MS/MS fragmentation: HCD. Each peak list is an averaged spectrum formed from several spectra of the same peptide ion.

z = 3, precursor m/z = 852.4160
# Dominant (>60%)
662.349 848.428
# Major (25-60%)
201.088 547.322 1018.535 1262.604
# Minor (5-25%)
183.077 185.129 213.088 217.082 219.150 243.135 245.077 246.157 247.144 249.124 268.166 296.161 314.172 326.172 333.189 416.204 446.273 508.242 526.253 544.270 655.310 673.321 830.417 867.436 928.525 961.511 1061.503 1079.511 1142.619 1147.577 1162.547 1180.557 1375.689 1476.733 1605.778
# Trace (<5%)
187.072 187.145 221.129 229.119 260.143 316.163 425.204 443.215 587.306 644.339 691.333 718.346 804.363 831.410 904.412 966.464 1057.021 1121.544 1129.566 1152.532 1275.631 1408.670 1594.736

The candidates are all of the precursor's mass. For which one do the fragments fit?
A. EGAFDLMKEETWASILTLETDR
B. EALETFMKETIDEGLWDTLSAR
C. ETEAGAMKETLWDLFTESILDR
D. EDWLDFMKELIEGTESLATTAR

B, which is EALETFMKETIDEGLWDTLSAR. Per candidate, the matched b and y ions number 2 for A, 24 for B, 0 for C and 4 for D.

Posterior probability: 99%
Matched peaks: b2-H2O = 183.08; AL internal = 185.13; EG internal = 187.07; b2 = 201.09; DT internal = 217.08; TF-CO internal = 221.13; ID internal = 229.12; LE internal = 243.14; DE internal = 245.08; y2 = 246.16; TF internal = 249.12; MK internal = 260.14; b3-H2O = 296.16; b3 = 314.17; y3-NH3 = 316.16; y3 = 333.19; y7-NH3++ = 416.20; b4-H2O = 425.20; b4 = 443.22; y4 = 446.27; b5-H2O = 526.25; y5 = 547.32; y6-H2O = 644.34; y6 = 662.35; b6-H2O = 673.32; b6 = 691.33; b7-H2O = 804.36; y7-H2O = 830.42; y7-NH3 = 831.41; y7 = 848.43; y15++ = 867.44; y8 = 961.51; y9 = 1018.54; y18++ = 1057.02; b9-H2O = 1061.50; b9 = 1079.51; y19++ = 1121.54; y10-H2O = 1129.57; y10 = 1147.58; b10-H2O = 1162.55; b10 = 1180.56; y11 = 1262.60; b11-H2O = 1275.63; y12 = 1375.69; b12 = 1408.67; y13 = 1476.73; b14 = 1594.74; y14 = 1605.78